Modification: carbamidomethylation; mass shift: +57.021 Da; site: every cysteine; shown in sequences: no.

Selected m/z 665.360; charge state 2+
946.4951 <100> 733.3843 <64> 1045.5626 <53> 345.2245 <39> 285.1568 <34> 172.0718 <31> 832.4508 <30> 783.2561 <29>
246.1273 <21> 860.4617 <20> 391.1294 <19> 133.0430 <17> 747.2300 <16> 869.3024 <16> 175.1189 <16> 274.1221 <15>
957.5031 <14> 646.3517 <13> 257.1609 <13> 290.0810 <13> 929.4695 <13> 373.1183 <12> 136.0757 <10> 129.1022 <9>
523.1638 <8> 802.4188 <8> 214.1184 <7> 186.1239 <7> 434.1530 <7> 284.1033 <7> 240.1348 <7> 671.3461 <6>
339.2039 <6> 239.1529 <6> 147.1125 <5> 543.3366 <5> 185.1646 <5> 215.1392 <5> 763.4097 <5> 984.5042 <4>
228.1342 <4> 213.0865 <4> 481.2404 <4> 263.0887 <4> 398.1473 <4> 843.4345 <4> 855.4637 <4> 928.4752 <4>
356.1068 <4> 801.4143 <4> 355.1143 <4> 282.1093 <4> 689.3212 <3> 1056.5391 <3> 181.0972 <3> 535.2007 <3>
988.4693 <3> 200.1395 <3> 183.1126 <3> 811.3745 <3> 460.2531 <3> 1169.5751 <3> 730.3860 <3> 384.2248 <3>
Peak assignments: y9+ = 946.4951, y7+ = 733.3843, y10+ = 1045.5626, y3+ = 345.2245, b3+ = 285.1568, b2+ = 172.0718, y8+ = 832.4508, y1+ = 175.1189, y6+ = 646.3517, a3+ = 257.1609, y9-NH3+ = 929.4695, int VN = 214.1184, int VN-CO = 186.1239, int NI = 228.1342, b5-NH3+ = 481.2404, int NI-CO = 200.1395, y4+ = 460.2531, b4+ = 384.2248
Proposed sequence: GNIVNVSSVN[+0.9840]GIR (almost certain)
Mods: deamidation on N10
Matched intensity: 55%

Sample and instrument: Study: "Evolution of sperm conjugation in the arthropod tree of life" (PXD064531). Experimental condition: organism: Cuerna striata; material: spermatostyles (pooled from several males); extract: SDS-PAGE gel slice, in-gel tryptic digest; fraction: gel slice 4. Protease for the digest: trypsin. Instrument used: Orbitrap Fusion Lumos.